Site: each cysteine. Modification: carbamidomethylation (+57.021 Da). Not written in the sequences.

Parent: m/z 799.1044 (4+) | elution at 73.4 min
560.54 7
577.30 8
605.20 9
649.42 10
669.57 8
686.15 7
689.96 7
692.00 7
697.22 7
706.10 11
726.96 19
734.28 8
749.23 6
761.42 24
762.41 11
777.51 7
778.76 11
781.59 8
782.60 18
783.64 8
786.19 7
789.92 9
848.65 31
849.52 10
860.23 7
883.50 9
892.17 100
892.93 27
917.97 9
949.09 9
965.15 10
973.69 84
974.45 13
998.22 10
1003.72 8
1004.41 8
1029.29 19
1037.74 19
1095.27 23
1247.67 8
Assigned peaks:
577.30	a(5)
605.20	b(5)
649.42	y(15) 3+
669.57	y(10) 2+
692.00	y(16) 3+
726.96	y(11) 2+
761.42	b(7)
762.41	b(7) 13C
786.19	y(6)
848.65	y(13) 2+
892.17	y(14) 2+
973.69	y(15) 2+
1037.74	y(16) 2+
1095.27	y(17) 2+
Top candidate: ALKEYGVDEDQYSNEDEM(ox)FQLVHDM(ox)R, 0.90
Molecular formula: C135H201N35O51S2
Mass error: +7.3 ppm
Explained intensity: 58%
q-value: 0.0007
Organism: Staphylococcus aureus
Neutral mass: 3192.388 Da
Residues the ladder does not order: A1-Y5, G6-V7, D8-E9, N14-E15, E17-Q20, L21-R26

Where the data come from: The sample under study is from Staphylococcus aureus subsp. aureus str. Newman. The sample: strain: Newman; material: cells; medium: chemically defined medium without methionine; treatment: methionine addition after methionine deprivation; dose: 10 mM methionine; time: 60 min after methionine addition; method: Orbitrap Elite, label-free. Proteins were subjected to digestion with trypsin. Acquired with CID fragmentation. Fragment m/z values are accurate only to about 0.5.